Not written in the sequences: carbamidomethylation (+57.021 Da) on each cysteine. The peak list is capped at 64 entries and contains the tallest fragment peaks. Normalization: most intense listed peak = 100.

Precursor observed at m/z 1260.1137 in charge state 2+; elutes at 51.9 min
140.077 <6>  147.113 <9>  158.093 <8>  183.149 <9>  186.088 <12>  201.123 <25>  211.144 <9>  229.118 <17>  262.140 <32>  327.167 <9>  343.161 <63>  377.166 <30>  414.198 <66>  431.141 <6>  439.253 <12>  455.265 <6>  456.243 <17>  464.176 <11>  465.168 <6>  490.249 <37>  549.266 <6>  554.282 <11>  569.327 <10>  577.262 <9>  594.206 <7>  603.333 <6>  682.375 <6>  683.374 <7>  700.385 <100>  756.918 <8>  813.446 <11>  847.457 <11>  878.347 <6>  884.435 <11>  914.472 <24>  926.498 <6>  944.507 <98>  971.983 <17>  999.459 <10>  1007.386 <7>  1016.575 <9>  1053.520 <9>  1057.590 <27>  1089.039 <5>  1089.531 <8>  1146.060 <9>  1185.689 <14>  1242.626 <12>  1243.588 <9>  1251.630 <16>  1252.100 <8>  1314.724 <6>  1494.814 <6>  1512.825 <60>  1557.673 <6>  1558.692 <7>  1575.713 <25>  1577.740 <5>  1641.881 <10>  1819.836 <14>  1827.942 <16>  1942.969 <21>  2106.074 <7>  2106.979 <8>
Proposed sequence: DINAYN(deam)GEEPTEKLPFPIIDDK (confidence 0.99)
PTMs: deamidation on N6
Calculated monoisotopic mass: 2518.2115 Da
Precursor mass error: +0.5 ppm
Bonds covered: 18 of 21
Protein's organism: Bos taurus
Measured neutral mass: 2518.213 Da
Fragment annotation:
700.385: y6
944.507: y8
414.198: b4
343.161: b3
1512.825: y13
490.249: y4
262.140: y2
377.166: y3
1057.590: y9
1575.713: b14
201.123: a2
914.472: y16²⁺
1942.969: y17
971.983: y17²⁺
456.243: internal PTEK
229.118: b2
1827.942: y16
1819.836: b16
1185.689: y10
186.088: internal NA
439.253: internal PIID
554.282: internal PIIDD
847.457: y7
464.176: internal NAYN(deam)
1641.881: y14
569.327: internal PTEKL
577.262: b5
1053.520: y18²⁺
1146.060: y20²⁺
211.144: internal LP
147.113: y1
183.149: internal LP-CO
158.093: internal NA-CO
1089.531: y19²⁺ 13C
756.918: y13²⁺
1007.386: b9
683.374: internal PFPIID
1558.692: b14-NH3
1494.814: y13-H2O
455.265: internal LPFP
878.347: b8
682.375: y6-H2O
926.498: y8-H2O
549.266: a5
1314.724: y11
431.141: internal N(deam)GEE
603.333: y5
1089.039: y19²⁺

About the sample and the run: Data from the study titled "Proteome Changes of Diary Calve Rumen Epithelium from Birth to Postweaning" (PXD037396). Species of origin: Bos taurus. Sample conditions: strain: Holstein; material: rumen epithelium. The digest was prepared with trypsin. Fragment spectra were generated by HCD and measured on Q Exactive HF.